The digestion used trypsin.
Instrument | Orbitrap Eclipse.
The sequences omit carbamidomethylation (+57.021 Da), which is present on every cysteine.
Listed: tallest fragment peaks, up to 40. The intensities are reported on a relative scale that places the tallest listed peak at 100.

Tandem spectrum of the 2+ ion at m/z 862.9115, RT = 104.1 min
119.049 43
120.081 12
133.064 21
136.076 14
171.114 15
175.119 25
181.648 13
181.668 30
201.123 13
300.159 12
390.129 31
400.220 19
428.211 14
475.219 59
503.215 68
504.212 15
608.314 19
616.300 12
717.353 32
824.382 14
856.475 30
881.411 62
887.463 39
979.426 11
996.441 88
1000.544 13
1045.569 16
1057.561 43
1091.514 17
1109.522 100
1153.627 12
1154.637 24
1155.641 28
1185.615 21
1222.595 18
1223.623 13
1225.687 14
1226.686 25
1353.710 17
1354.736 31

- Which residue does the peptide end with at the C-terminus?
  R (arginine).

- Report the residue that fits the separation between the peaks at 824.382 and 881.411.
  It works out to 57.029, which fits glycine (G) (residue mass 57.021).

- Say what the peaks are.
  175.119: y1 +R
608.314: y5
824.382: y7 +TD
881.411: y8 +G
996.441: y9 +D
1109.522: y10 +L
1222.595: y11 +I
390.129: b3 +[-17.0265]-QYD
503.215: b4 +L
616.300: b5 +I
1091.514: y10-H2O
717.353: y13-NH3++
475.219: a4
120.081: immonium F
136.076: immonium Y

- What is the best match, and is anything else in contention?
  1. [-17.0265]-QYDLILDGTDNFATR [99%]

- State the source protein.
  Probable adenylyltransferase/sulfurtransferase MoeZ (moeZ, P9WMN7), residues 132 to 146.

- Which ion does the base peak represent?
  Peak m/z 1109.522 -> y10: the last 10 residues (LDGTDNFATR), charge 1+.

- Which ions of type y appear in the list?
  y1, y5, y7, y8, y9, y10 and y11.